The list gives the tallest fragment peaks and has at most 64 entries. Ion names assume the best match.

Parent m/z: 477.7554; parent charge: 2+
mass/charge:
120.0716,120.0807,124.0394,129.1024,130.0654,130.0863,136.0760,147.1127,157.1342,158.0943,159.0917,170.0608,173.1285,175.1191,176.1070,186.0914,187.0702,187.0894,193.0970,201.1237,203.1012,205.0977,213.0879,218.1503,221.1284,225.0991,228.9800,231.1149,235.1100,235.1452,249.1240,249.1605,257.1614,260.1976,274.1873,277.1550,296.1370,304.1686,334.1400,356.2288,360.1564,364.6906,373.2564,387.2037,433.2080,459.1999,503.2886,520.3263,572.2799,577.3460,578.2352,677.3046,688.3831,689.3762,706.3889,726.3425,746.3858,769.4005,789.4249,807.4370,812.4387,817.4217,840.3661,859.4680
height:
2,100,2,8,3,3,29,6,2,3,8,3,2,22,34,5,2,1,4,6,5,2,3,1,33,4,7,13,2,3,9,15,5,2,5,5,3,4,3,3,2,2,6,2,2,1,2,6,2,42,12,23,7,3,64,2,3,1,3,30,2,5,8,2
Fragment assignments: y1 = 175.1191, y2 = 274.1873, y3 = 373.2564, y4 = 520.3263, y5 = 577.3460, y6 = 706.3889, y7 = 807.4370, b2 = 249.1240, y1-NH3 = 158.0943, y2-NH3 = 257.1614, y3-NH3 = 356.2288, y6-H2O = 688.3831, y7-H2O = 789.4249, b2-H2O = 231.1149, b3-H2O = 360.1564, a2 = 221.1284, int(EG) = 187.0702, int(GF) = 205.0977, int(GFV) = 304.1686, int(EGF) = 334.1400, int(EGFV) = 433.2080, immonium F = 120.0807
Interpretation: FTEGFVVR 0.99
Mods: none | Molecular formula: C45H67N11O12 | Calculated monoisotopic mass: 953.4971 Da | Share of listed intensity explained: 60% | Bond coverage: 7 of 7 | Measured neutral mass: 953.496 Da

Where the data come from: Recorded for this sample: organism: Metallosphaera javensis; material: whole cells; treatment: none (host monoculture). Digested with trypsin. MS instrument: Orbitrap Exploris 480 | fragmentation: HCD.